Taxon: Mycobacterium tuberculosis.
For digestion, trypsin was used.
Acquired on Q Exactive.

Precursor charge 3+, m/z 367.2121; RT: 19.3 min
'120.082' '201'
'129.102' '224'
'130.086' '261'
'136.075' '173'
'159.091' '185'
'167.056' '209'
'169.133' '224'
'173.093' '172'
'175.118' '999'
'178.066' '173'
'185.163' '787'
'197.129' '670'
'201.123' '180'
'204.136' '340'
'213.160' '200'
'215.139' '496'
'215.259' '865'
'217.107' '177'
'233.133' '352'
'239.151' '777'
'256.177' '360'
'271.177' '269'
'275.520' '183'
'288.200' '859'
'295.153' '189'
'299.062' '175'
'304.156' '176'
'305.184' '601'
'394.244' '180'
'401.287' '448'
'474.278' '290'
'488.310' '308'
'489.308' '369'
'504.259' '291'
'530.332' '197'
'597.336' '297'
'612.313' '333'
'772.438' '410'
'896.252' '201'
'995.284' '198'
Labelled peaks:
175.12 y1
239.15 b2-17
256.18 b2
271.18 y2-17
288.20 y2
401.29 y3
488.31 y4
612.31 b6
Likeliest peptide: VRPGSDSLLR
Assignment confidence: 99%
Modified residues: none
Molecular formula: C46H82N16O15
Theoretical neutral mass: 1098.6146 Da
Precursor mass error: -0.1 ppm
Matched intensity: 31%
Bonds covered: 5 of 9
Protein match: Chaperone protein DnaJ 2 (dnaJ2, P9WNV7)
Residues: 112-121
Organism: Mycobacterium tuberculosis
Stretches of unproven order: V1-R2, P3-D6